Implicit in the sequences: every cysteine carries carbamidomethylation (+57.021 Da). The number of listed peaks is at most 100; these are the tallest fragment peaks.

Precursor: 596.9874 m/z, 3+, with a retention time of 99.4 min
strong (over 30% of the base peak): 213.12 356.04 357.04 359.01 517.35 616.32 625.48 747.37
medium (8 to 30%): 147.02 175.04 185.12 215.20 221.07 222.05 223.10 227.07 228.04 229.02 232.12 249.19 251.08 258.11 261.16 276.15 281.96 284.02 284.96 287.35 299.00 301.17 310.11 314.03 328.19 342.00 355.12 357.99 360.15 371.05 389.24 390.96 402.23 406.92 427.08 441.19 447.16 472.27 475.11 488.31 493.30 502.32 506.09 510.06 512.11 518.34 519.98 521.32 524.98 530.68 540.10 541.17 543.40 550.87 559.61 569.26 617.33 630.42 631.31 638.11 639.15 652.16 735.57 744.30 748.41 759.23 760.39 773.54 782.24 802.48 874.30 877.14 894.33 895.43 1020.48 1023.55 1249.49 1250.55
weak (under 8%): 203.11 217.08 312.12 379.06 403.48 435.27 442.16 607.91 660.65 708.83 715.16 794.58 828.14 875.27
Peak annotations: 147.02 (y1) | 276.15 (y2) | 389.24 (y3) | 488.31 (y4) | 616.32 (y6) | 747.37 (y7) | 1023.55 (y9) | 1249.49 (y11) | 625.48 (y11^2+) | 213.12 (b2) | 441.19 (b4) | 258.11 (y2-18) | 185.12 (a2) | 442.16 (b4 isotope) | 617.33 (y6 isotope)
Match: VIIDVPEEFMGAVIEK
Match confidence: high, 99%
Also possible: none
Elemental formula: C82H133N17O25S
Theoretical neutral mass: 1787.9379 Da
Precursor error: +1.4 ppm
Intensity explained: 26%
Backbone bonds with an ion: 10 of 15
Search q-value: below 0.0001
From protein: Large ribosomal subunit assembly factor BipA (typA, D6GS48)
Protein positions: 414-429
Species: Filifactor alocis
Measured neutral mass: 1787.940 Da

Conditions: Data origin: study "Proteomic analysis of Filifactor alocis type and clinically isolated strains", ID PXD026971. The sample originates from Filifactor alocis. Sample details: material: cells; medium: fastidious anaerobe agar; time: 3 days; extract: tryptic digest (PreOmics iST). Proteolysis was carried out with trypsin. Fragmentation was carried out by HCD, with Orbitrap Fusion as the instrument. Fragment masses are of low resolution, good to about 0.5 m/z.